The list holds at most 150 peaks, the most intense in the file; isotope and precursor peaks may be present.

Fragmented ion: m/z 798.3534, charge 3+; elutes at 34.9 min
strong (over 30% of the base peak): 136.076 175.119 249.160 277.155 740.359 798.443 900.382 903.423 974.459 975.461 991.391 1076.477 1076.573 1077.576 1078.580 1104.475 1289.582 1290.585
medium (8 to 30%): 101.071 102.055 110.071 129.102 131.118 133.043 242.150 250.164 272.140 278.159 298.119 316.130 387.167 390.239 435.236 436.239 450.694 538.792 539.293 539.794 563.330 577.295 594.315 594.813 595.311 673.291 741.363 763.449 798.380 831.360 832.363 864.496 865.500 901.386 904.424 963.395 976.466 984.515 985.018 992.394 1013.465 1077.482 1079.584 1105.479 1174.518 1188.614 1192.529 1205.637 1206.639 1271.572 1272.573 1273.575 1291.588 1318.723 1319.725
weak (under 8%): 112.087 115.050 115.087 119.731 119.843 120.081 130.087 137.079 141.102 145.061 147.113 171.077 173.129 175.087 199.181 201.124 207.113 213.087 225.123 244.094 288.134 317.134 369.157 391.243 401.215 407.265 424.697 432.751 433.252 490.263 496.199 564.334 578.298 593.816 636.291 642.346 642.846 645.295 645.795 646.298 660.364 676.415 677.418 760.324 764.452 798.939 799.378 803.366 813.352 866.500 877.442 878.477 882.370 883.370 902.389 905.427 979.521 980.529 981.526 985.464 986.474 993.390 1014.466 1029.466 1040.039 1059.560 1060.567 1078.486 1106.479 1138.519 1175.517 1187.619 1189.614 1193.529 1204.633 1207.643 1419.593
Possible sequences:
1) SGAGREDSAC[Carbamidomethyl]IPW[Dioxidation]AYYSTVDR, very likely
Modified residues: carbamidomethylation on C10 and dioxidation on W13
Molecular formula: C101H149N29O37S
Monoisotopic mass: 2392.0390 Da
Share of listed intensity explained: 41%
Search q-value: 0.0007
Protein match: Ceruloplasmin (Cp, Q61147)
Location: 860-880
Neutral mass: 2392.038 Da
What each peak is: y1 at 175.119, y4 at 490.263, y5 at 577.295, y6 at 740.359, y7 at 903.423, y8 at 974.459, y9 at 1192.529, y10 at 1289.582, y10^2 at 645.295, b2 at 145.061, b7 at 673.291, b8 at 760.324, b9 at 831.360, b10 at 991.391, b10^2 at 496.199, b11 at 1104.475, b13 at 1419.593, y9-H2O at 1174.518, y10-H2O at 1271.572, y10-H2O^2 at 636.291, b9-H2O at 813.352, a9 at 803.366, a10 at 963.395, a11 at 1076.477, int. PW[Dioxidation]A at 387.167, immonium E at 102.055, immonium R-NH3 at 112.087, immonium C(cam) at 133.043, immonium Y at 136.076, immonium Y+i at 137.079, y5+i at 578.298, y10^2+i at 645.795, y10^2+2i at 646.298, y6+i at 741.363, b9+i at 832.363, y7+i at 904.424, y7+2i at 905.427, y8+i at 975.461, y8+2i at 976.466, b10+i at 992.394, b10+2i at 993.390, a11+i at 1077.482, a11+2i at 1078.486, b11+i at 1105.479, b11+2i at 1106.479, y9-H2O+i at 1175.517, y9+i at 1193.529, y10-H2O+i at 1272.573, y10-H2O+2i at 1273.575, y10+i at 1290.585, y10+2i at 1291.588

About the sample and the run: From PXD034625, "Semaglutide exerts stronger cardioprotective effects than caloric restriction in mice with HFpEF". The material is from Mus musculus. The sample: material: blood plasma. Enzyme: trypsin. Spectra were acquired by HCD fragmentation.